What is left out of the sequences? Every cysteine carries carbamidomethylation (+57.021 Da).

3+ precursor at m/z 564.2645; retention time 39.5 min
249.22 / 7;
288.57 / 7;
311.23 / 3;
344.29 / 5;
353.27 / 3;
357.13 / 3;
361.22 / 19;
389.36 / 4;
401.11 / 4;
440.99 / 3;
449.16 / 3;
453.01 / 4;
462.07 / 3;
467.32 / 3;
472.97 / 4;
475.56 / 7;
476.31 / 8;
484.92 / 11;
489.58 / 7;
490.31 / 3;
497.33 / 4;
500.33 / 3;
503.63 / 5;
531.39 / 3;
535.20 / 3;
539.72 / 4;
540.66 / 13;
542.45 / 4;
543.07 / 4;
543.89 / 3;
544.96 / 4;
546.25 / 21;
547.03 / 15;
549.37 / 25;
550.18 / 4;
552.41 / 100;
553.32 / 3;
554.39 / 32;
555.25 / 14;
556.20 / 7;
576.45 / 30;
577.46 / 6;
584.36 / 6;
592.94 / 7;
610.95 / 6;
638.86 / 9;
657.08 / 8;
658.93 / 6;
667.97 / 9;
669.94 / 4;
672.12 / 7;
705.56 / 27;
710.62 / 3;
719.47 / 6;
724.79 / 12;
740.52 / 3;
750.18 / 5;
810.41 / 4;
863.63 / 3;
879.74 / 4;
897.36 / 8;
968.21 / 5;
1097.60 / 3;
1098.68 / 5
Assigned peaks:
mz,ion
361.22,y2 +WR
576.45,y4 +SQ
705.56,y5 +E
863.63,y7 +SA
610.95,y10++ +NKD
667.97,y11++ +N
724.79,y12++ +I
484.92,b9-H2O++
549.37,b10-H2O++
657.08,b12-H2O++
577.46,y4 M+1
Assignment: ENINNKDSAESQWR - 99%
Monoisotopic mass: 1689.7707 Da | Precursor error: +0.6 ppm | Backbone bonds with an ion: 7 of 13 | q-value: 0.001 | Observed mass: 1689.772 Da

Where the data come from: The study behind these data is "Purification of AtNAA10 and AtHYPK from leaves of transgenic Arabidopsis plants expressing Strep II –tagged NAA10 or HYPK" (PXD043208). The biological material was derived from Arabidopsis thaliana. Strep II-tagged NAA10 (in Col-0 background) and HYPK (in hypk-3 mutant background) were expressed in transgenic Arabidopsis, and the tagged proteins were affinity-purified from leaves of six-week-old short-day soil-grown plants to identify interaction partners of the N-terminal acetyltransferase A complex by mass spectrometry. The sample: material: leaf; time: 6 weeks after germination; medium: soil, short-day; extract: Strep-Tactin XT affinity pull-down eluate. Digestion protease: trypsin. Spectra were acquired by CID fragmentation; the instrument was Q Exactive HF. Low-resolution MS/MS; allow 0.5 m/z on fragment masses.